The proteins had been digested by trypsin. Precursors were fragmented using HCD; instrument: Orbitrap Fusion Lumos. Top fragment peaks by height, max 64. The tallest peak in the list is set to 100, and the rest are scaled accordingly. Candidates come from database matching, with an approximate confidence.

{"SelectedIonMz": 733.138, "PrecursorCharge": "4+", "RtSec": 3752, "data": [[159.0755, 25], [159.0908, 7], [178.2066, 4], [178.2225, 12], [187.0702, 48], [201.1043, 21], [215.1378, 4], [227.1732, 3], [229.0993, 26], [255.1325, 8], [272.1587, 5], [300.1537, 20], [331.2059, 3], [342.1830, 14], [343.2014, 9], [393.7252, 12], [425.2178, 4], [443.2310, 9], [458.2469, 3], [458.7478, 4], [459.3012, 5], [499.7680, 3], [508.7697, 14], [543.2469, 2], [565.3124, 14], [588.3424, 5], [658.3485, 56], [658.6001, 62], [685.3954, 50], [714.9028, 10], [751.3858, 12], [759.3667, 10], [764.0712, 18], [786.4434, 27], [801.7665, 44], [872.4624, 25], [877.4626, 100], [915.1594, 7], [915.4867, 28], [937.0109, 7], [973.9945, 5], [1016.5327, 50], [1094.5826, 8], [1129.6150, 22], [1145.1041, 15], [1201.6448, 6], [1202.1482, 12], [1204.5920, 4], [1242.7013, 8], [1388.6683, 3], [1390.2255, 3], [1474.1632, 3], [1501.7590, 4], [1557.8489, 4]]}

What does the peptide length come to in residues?
Residues: 26.

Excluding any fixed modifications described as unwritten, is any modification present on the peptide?
No, there is none to report.

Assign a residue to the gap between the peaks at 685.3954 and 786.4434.
gap=101.0480; residue=threonine (T); residue mass=101.0477

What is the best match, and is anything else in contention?
DALPMLTSTQKWESVLLTETPEKVGR (confident)

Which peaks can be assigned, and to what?
  331.21 y3
  459.30 y4
  588.34 y5
  685.40 y6
  343.20 y6^2
  786.44 y7
  393.73 y7^2
  915.49 y8
  458.25 y8^2
  1016.53 y9
  508.77 y9^2
  1129.62 y10
  565.31 y10^2
  1242.70 y11
  714.90 y13^2
  1557.85 y14
  872.46 y15^2
  1094.58 y19^2
  1145.10 y20^2
  1201.64 y21^2
  877.46 y23^3
  658.35 y23^4
  915.16 y24^3
  187.07 b2
  300.15 b3
  499.77 y9-H2O^2
  159.08 a2
  272.16 a3
  201.10 internal PM-CO
  215.14 internal LT
  227.17 internal LL
  229.10 internal PM
  342.18 internal LPM
  443.23 internal PMLT
  159.09 Imm-W
  458.75 y8^2 iso1
  658.60 y23^4 iso1
  1202.15 y21^2 iso1